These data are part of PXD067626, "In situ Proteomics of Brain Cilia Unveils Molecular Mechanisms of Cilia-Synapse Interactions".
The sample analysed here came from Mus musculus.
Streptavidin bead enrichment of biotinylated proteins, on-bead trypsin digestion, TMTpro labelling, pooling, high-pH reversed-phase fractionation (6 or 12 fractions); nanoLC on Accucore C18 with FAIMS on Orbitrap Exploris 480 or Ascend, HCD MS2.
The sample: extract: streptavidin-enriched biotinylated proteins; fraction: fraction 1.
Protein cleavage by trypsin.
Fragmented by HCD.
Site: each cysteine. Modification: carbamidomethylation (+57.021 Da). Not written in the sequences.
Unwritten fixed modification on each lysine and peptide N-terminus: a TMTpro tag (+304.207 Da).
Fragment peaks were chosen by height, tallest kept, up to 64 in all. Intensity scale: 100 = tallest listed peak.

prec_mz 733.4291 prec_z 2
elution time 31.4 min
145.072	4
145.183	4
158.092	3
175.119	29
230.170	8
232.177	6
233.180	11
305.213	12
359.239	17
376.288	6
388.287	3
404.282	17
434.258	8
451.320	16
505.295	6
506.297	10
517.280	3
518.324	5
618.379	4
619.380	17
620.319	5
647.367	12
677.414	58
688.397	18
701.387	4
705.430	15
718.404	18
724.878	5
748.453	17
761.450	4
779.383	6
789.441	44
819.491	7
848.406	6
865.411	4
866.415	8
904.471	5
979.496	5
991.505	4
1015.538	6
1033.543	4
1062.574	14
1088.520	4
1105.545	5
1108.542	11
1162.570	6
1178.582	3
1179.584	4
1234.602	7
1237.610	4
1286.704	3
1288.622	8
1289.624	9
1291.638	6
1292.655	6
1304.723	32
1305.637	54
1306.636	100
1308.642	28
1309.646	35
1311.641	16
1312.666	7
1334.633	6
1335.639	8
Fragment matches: 451.320: y1 +K; 677.414: y3 +PE; 748.453: y4 +A; 819.491: y5 +A; 1062.574: y7 +NE; 404.282: b1 +V; 518.324: b2 +N; 647.367: b3 +E; 718.404: b4 +A; 789.441: b5 +A; 1015.538: b7 +PE; 376.288: a1; 761.450: a5; 305.213: cleaved tag
Interpretation: VNEAAPEK
Confidence: 0.99
Elemental formula: C52[13C]14H110N12[15N]4O20 | Backbone bonds with an ion: 6 of 7 | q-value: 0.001 | From protein: E3 ubiquitin-protein ligase UBR4 (Ubr4, A2AN08) | Position in protein: 3764-3771 | Taxon: Mus musculus | Precursor neutral mass: 1464.844 Da | Residues the ladder does not order: P6-E7